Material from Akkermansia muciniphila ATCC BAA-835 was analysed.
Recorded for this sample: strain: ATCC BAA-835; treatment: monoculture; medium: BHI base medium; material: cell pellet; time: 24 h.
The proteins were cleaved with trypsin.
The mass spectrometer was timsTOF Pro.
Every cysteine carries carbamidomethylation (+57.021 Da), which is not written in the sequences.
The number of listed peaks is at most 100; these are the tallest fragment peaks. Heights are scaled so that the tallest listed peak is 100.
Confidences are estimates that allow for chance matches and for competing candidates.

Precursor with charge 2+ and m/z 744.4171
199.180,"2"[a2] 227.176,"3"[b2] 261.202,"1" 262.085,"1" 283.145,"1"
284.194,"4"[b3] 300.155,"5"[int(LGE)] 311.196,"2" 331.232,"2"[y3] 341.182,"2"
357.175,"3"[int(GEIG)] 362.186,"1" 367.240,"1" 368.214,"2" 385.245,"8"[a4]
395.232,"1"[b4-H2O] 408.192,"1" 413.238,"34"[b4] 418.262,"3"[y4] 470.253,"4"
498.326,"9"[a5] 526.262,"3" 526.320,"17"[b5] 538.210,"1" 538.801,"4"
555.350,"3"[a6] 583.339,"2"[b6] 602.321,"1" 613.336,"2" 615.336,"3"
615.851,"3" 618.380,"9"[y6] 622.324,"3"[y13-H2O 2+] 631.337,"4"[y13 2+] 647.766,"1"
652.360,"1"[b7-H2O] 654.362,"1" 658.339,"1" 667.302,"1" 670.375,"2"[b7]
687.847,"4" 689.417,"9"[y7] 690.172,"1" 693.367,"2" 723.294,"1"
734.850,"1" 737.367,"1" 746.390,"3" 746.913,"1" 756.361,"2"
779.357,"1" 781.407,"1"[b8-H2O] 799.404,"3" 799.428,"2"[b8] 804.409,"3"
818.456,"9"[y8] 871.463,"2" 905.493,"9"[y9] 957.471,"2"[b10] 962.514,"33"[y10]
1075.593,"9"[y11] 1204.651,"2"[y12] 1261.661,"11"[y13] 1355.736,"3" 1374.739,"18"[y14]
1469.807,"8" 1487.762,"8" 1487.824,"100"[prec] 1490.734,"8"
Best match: ILGEIGSEASLSALK - 99%
Modified residues: none
Molecular formula: C65H114N16O23
Monoisotopic mass: 1486.8243 Da
Precursor mass error: -3.1 ppm
Matched intensity: 78%
Protein: HEAT repeat domain-containing protein (Amuc_0420, B2UNE6)
Location: 456-470
Protein's organism: Akkermansia muciniphila
Neutral mass: 1486.820 Da
Order not fixed by the main ion series: A13-K15